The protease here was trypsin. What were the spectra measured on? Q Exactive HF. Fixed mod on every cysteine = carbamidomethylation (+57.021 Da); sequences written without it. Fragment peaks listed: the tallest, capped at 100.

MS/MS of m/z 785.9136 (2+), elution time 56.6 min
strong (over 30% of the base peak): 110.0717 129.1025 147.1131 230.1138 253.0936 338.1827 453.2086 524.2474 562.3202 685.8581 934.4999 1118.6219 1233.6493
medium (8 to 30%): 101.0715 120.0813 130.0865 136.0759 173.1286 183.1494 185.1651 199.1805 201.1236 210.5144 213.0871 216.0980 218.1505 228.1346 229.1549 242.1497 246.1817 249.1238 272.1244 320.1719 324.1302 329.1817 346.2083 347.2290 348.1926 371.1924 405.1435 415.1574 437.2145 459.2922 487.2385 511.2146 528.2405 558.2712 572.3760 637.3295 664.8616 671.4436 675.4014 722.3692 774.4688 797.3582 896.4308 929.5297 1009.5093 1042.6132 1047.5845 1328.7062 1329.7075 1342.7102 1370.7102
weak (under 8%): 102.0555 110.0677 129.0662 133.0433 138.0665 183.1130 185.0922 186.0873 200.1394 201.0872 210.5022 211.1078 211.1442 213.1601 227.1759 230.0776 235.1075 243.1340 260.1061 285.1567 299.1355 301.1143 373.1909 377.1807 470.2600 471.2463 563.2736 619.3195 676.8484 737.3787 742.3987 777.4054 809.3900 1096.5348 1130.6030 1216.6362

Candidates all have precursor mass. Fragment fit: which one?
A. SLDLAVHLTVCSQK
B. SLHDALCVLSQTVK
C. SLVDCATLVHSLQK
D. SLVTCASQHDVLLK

The answer is B. Matches among the b and y ions: 5 for A, 22 for B, 6 for C and 6 for D.

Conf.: 99%
Fragment assignments:
- 230.1138: internal-QT
- 685.8581: y12(2+)
- 110.0717: immonium H
- 1233.6493: y11
- 934.4999: y8
- 129.1025: y1-H2O
- 338.1827: b3
- 253.0936: internal-HD
- 147.1131: y1
- 1118.6219: y10
- 453.2086: b4
- 562.3202: y5
- 524.2474: b5
- 1047.5845: y9
- 320.1719: b3-H2O
- 173.1286: a2
- 675.4014: y6
- 896.4308: b8
- 637.3295: b6
- 347.2290: y3
- 201.1236: b2
- 1009.5093: b9
- 101.0715: immonium Q
- 130.0865: y1-NH3
- 774.4688: y7
- 229.1549: y2-NH3
- 797.3582: b7
- 437.2145: internal-LHDA
- 329.1817: internal-LSQ
- 324.1302: internal-HDA
- 1370.7102: y12
- 185.1651: internal-VL-CO
- 246.1817: y2
- 216.0980: internal-SQ
- 742.3987: y13(2+)
- 133.0433: immonium C(cam)
- 260.1061: internal-CV
- 373.1909: internal-LCV
- 1216.6362: y11-NH3
- 1096.5348: b10
- 183.1130: b2-H2O
- 213.1601: internal-VL
- 777.4054: p-NH3(2+)
- 676.8484: y12-H2O(2+)
- 619.3195: b6-H2O